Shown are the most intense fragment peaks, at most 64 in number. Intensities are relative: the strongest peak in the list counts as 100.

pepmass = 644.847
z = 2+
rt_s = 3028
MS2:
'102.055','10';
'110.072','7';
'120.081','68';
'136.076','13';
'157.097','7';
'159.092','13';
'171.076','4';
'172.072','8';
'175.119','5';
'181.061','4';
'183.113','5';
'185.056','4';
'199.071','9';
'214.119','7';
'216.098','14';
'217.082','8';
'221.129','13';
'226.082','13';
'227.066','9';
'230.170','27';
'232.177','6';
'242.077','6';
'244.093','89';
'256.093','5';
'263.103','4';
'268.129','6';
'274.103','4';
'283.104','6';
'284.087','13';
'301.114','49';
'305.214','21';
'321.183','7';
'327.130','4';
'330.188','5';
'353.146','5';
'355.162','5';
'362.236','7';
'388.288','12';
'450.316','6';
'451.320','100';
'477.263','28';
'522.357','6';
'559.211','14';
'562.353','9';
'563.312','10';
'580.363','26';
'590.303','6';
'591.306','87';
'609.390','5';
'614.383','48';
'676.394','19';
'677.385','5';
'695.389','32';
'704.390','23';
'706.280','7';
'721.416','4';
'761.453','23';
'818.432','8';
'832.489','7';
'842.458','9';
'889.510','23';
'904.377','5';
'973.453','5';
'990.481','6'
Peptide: NEGVGAFYK(tmtpro)
How sure: near certain, 99%
Mods: a TMTpro tag on K9; Molecular formula: C53[13C]7H90N12[15N]2O17; Bonds covered: 7 of 8; Measured neutral mass: 1287.679 Da
What each peak is: y1 at 451.32 | b2 at 244.09 | imm. F at 120.08 | b3 at 301.11 | y2 at 614.38 | y3 at 761.45 | y5 at 889.51 | tag ion at 305.21 | a2 at 216.10 | b3-NH3 at 284.09 | imm. Y at 136.08 | b2-H2O at 226.08 | imm. E at 102.06 | b2-NH3 at 227.07 | internal-GVG at 214.12 | internal-GV at 157.10 | y4 at 832.49 | b3-H2O at 283.10

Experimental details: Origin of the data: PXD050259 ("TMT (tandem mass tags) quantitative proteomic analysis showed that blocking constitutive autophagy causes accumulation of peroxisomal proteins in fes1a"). The sample was sourced from Arabidopsis thaliana. Sample details: material: seedlings; medium: MS solid medium. The digesting enzyme was trypsin. Data were collected with HCD fragmentation on Q Exactive HF.